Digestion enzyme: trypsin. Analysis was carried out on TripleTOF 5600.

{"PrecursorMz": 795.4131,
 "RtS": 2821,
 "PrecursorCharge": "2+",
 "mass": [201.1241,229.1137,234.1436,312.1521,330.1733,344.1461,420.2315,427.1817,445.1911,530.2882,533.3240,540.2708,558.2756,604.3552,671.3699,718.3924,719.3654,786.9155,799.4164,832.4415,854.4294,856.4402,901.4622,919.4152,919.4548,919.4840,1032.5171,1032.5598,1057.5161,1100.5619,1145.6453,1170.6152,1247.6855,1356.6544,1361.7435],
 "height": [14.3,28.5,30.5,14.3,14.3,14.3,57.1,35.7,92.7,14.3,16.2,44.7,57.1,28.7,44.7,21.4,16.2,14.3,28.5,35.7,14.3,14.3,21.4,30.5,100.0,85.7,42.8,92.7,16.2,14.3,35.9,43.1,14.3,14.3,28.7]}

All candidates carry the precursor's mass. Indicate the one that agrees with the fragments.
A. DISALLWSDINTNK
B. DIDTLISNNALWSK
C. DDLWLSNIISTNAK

DIDTLISNNALWSK (B). Matches among the b and y ions: 0 for A, 15 for B and 1 for C.

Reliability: firm, 99%
Peak assignments: a2 201.1241; y2 234.1436; b3 344.1461; y3 420.2315; b4-H2O 427.1817; b4 445.1911; a5 530.2882; b5-H2O 540.2708; b5 558.2756; y5 604.3552; b6 671.3699; y6 718.3924; prec-NH3++ 786.9155; y7 832.4415; b8-H2O 854.4294; y8-H2O 901.4622; y8 919.4548; y9 1032.5598; b10 1057.5161; y10 1145.6453; b11 1170.6152; b12 1356.6544